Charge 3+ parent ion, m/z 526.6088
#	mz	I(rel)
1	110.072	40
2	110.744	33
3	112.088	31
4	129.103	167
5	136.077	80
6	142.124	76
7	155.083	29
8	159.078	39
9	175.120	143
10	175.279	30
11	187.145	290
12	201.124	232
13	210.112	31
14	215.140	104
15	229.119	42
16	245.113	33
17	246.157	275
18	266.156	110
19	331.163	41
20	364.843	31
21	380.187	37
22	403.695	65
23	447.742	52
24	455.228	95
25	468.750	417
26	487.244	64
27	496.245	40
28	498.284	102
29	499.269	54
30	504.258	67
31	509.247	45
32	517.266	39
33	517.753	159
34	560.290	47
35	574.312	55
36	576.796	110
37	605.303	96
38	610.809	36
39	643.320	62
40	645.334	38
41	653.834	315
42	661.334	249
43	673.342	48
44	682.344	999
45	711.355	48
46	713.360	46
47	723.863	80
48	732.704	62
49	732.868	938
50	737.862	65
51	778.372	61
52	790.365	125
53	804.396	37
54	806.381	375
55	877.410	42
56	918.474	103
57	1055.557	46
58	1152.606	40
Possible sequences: {"ITGPGPHKEPYRPE": "99%"}
Elemental formula: C71H108N20O21
Calculated monoisotopic mass: 1576.7998 Da
Explained intensity: 52%
Bonds covered: 8 of 13
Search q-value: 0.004
Residues whose order the peaks leave open: P6-H7, K8-E9, P10-R12, P13-E14
Fragment annotation: 245.113 is y2 +PE | 661.334 is y5 +PYR | 918.474 is y7 +KE | 576.796 is y9²⁺ +PH | 605.303 is y10²⁺ +G | 653.834 is y11²⁺ +P | 682.344 is y12²⁺ +G | 455.228 is y12³⁺ | 732.868 is y13²⁺ +T | 215.140 is b2 +IT | 643.320 is y5-H2O | 673.342 is y12-H2O²⁺ | 723.863 is y13-H2O²⁺ | 187.145 is a2 | 155.083 is int GP | 159.078 is int TG | 110.072 is imm H | 112.088 is imm R-NH3 | 136.077 is imm Y

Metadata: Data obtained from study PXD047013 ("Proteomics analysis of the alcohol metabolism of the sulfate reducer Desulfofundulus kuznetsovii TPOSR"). Sample: Desulfofundulus sp. TPOSR. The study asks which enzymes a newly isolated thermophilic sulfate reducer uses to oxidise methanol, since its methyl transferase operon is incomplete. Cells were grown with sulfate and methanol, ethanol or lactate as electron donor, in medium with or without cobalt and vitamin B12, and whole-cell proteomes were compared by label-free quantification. Sample details: strain: TPOSR (DSM 110707); genome: GCF_011393055.1; material: cells; treatment: methanol (20 mM) as electron donor; time: mid-exponential phase. Digestion protease: trypsin. Acquisition details: instrument Orbitrap Exploris 480, fragmentation HCD.